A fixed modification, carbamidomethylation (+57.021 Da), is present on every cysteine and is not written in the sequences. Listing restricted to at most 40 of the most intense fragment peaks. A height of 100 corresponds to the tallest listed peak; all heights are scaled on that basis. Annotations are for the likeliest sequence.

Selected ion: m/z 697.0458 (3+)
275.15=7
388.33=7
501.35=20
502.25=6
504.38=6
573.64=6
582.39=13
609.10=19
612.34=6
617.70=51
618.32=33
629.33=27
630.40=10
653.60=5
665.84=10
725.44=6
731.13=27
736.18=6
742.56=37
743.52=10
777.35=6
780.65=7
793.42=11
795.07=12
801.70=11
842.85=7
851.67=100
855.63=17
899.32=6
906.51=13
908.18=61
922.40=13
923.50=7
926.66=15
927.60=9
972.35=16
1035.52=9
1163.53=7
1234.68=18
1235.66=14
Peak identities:
y(2): 275.15
y(3): 388.33
y(4): 501.35
y(5): 629.33
y(6): 742.56
y(7): 855.63
y(8): 926.66
b(8): 922.40
b(9): 1035.52
b(10): 1163.53
b(10)(2+): 582.39
b(11): 1234.68
b(11)(2+): 617.70
b(13)(2+): 731.13
b(14)(2+): 795.07
b(15)(2+): 851.67
b(16)(2+): 908.18
b(17)(2+): 972.35
y(5)-NH3: 612.34
y(6)-NH3: 725.44
b(11)-H2O(2+): 609.10
y(4)+i: 502.25
y(5)+i: 630.40
y(6)+i: 743.52
b(8)+i: 923.50
y(8)+i: 927.60
b(11)+i: 1235.66
Putative peptide: LESQM[+15.9949]TTDIQAILQLLQK [secure, 99%]
Mods: oxidation on M5
Calculated monoisotopic mass: 2088.1137 Da
Intensity explained: 81%
Backbone bonds with an ion: 10 of 17
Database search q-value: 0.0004
Order not shown by the fragments: L1-D8

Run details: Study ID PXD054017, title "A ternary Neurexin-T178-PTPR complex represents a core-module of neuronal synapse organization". Species listed for the study: Mus musculus and Rattus norvegicus. Brain or neuron membrane fractions solubilized in CL-91, affinity-purified, run briefly on SDS-PAGE, lanes cut in two sections, in-gel trypsin digest; nanoLC C18, acetic acid/acetonitrile gradient, Orbitrap Elite (CID top10) or Q Exactive HF-X (HCD top25), positive mode. Digest: trypsin. Precursor fragmentation: CID. Fragment tolerance: 0.5 m/z.